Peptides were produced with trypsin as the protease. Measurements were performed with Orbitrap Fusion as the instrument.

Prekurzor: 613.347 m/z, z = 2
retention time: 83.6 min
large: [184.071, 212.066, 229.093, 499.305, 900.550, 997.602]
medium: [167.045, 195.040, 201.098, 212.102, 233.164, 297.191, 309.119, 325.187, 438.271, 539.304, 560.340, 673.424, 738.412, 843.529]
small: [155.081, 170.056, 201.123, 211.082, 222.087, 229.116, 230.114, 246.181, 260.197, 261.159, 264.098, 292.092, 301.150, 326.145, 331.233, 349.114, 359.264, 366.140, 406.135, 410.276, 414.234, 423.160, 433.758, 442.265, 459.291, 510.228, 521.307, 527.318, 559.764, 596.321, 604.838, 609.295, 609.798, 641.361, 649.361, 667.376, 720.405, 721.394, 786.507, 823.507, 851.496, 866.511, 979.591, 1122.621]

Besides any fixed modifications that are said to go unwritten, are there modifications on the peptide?
No, none.

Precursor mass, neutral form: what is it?
The calculation (m/z − 1.00728) × 2 returns 1224.679 Da.

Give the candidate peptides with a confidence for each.
NNPGGLLTQAIK
Conf.: 99%

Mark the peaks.
155.08  int PG
201.10  a2
211.08  b2-H2O
212.07  b2-NH3
212.10  int NP
229.09  b2
230.11  int TQ
260.20  y2
301.15  int TQA
309.12  b3-NH3
325.19  int PGGL
326.15  b3
331.23  y3
366.14  b4-NH3
414.23  int LTQA
423.16  b5-NH3
438.27  int PGGLL
442.27  y4-NH3
459.29  y4
499.31  y10++
560.34  y5
604.84  p-NH3++
673.42  y6
786.51  y7
843.53  y8
900.55  y9
979.59  y10-H2O
997.60  y10

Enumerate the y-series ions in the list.
y2, y3, y4, y5, y6, y7, y8, y9 and y10.

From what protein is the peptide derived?
Carboxyl-terminal protease family protein (SPO3812, Q5LLV9, Ruegeria pomeroyi), residues 240 to 251.